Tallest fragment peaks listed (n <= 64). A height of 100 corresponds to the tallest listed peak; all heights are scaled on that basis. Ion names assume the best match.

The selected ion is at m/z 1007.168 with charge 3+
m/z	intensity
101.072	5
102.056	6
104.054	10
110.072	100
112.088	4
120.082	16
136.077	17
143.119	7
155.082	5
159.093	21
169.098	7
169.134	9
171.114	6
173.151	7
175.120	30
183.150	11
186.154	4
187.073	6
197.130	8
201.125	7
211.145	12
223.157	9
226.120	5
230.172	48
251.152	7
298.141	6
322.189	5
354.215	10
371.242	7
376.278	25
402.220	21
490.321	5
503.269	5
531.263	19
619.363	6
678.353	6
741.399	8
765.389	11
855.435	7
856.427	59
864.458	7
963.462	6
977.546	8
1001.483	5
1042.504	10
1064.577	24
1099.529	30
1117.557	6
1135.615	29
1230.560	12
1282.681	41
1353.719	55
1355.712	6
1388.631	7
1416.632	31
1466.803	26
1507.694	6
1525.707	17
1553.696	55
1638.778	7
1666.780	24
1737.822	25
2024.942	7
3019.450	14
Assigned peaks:
* 175.120 = y1 +R
* 371.242 = y3 +PV
* 678.353 = y6 +SGY
* 765.389 = y7 +S
* 864.458 = y8 +V
* 977.546 = y9 +L
* 1064.577 = y10 +S
* 1135.615 = y11 +A
* 1282.681 = y12 +F
* 1353.719 = y13 +A
* 1466.803 = y14 +L
* 402.220 = b2 +[+229.1629]-GD
* 531.263 = b3 +Q[+0.9840]
* 741.399 = b5 +PL
* 856.427 = b6 +D
* 1042.504 = b7 +W
* 1099.529 = b8 +G
* 1230.560 = b9 +M
* 1416.632 = b11 +GE
* 1553.696 = b12 +H
* 1666.780 = b13 +L
* 1737.822 = b14 +A
* 354.215 = y3-NH3
* 2024.942 = b17-H2O
* 503.269 = a3
* 1388.631 = a11
* 1525.707 = a12
* 1638.778 = a13
* 1001.483 = precursor-NH3+++
* 169.134 = internal-PV-CO
* 183.150 = internal-PL-CO
* 187.073 = internal-GE
* 197.130 = internal-PV
* 201.125 = internal-SL
* 211.145 = internal-PL
* 223.157 = internal-HL-CO
* 251.152 = internal-HL
* 322.189 = internal-HLA
* 102.056 = E immonium
* 104.054 = M immonium
* 110.072 = H immonium
* 112.088 = R-NH3 immonium
* 120.082 = F immonium
* 136.077 = Y immonium
* 159.093 = W immonium
* 230.172 = cleaved tag
Peptide matches:
#1 [+229.1629]-GDQ[+0.9840]PLDWGMGEHLAFASLVSSGYPVR 0.99
Modified residues: a TMT 6/10/11-plex tag on the N-terminus and deamidation on Q3; Intensity explained: 87%; Cleavages seen: 19 of 25; Neutral mass: 3018.482 Da; Order taken from the database: G1-D2, P4-L5, G10-E11, S21-Y23, P24-V25

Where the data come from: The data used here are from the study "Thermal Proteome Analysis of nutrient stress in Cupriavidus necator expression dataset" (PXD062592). The sample was sourced from Cupriavidus necator H16. The study examines how Cupriavidus necator H16 responds to nitrogen limitation, which induces PHA bioplastic production. Cells were grown 48 h in minimal gluconate medium with full or limited ammonium. They were compared by expression proteomics and by TMT-labelled thermal proteome profiling of intact cells across a heat gradient. The sample: strain: H16; material: cells. Proteins were proteolysed with trypsin. The instrument was Q Exactive. Charge deconvolution was applied to those fragments whose charge was readable.